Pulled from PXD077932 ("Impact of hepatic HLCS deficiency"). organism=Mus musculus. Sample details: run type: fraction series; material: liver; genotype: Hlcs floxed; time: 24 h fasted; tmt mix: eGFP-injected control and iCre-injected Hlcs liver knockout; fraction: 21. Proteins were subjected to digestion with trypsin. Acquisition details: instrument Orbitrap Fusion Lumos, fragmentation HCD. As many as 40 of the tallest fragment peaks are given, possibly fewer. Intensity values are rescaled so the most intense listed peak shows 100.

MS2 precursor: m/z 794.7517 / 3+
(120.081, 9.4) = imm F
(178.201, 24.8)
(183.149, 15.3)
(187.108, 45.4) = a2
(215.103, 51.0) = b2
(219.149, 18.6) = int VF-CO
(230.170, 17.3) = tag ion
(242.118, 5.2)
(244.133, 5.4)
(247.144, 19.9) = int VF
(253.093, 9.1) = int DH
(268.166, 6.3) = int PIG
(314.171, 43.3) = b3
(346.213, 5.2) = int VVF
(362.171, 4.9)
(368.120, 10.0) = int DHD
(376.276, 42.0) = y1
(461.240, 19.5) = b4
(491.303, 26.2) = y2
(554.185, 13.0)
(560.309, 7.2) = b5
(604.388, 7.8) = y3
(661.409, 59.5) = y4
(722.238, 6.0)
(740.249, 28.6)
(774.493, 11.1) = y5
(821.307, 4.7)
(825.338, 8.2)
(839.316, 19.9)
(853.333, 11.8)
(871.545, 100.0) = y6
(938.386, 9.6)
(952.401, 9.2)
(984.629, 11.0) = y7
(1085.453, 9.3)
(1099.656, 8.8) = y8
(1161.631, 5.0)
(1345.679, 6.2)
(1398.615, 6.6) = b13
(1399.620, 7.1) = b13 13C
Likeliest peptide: DVVFVVGEGEDHDIPIGIDK[TMT6plex]
Estimated confidence: 99%
Chemical formula: C104[13C]4H169N24[15N]O35 | Calculated monoisotopic mass: 2381.2317 Da | Mass error: +0.6 ppm | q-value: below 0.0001 | Protein: Peptidyl-prolyl cis-trans isomerase FKBP5 (Fkbp5, Q64378) | Residues: 185-204 | Taxon: Mus musculus | Measured neutral mass: 2381.233 Da